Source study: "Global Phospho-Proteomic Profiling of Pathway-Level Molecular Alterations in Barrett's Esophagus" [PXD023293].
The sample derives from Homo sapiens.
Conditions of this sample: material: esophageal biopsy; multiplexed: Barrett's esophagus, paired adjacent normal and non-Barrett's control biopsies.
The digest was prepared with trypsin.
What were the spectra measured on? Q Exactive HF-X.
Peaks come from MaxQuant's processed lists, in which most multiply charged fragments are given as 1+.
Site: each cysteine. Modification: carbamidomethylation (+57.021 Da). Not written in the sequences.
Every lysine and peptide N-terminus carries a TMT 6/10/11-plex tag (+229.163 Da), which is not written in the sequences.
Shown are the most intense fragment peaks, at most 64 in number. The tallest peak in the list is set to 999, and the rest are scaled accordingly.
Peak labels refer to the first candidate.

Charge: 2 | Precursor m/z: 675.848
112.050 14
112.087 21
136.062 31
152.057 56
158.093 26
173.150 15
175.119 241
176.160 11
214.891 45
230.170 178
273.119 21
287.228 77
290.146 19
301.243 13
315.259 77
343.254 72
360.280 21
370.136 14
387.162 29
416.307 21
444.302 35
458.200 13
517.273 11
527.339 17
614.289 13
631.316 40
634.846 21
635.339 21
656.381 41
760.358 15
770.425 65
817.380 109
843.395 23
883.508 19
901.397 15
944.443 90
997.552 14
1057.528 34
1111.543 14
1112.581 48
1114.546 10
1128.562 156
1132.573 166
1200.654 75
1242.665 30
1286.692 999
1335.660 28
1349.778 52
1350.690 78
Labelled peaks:
175.119 → y1
290.146 → y2
517.273 → y4
631.316 → y5
760.358 → y6
343.254 → b1
444.302 → b2
158.093 → y1-NH3
273.119 → y2-NH3
387.162 → y3-NH3
614.289 → y5-NH3
843.395 → y7-CH4SO
944.443 → y8-CH4SO
527.339 → b3-CH4SO
656.381 → b4-CH4SO
770.425 → b5-CH4SO
883.508 → b6-CH4SO
997.552 → b7-CH4SO
1112.581 → b8-CH4SO
315.259 → a1
416.307 → a2
1350.690 → precursor
112.087 → R-NH3 immonium
230.170 → intact tag
Candidate: ITM[Oxidation]Q[Deamidated]NLNDR
Certainty: weak
Lower-ranked matches: LTM[Oxidation]Q[Deamidated]NLNDR, weak
These differ only by I and L, which have the same mass.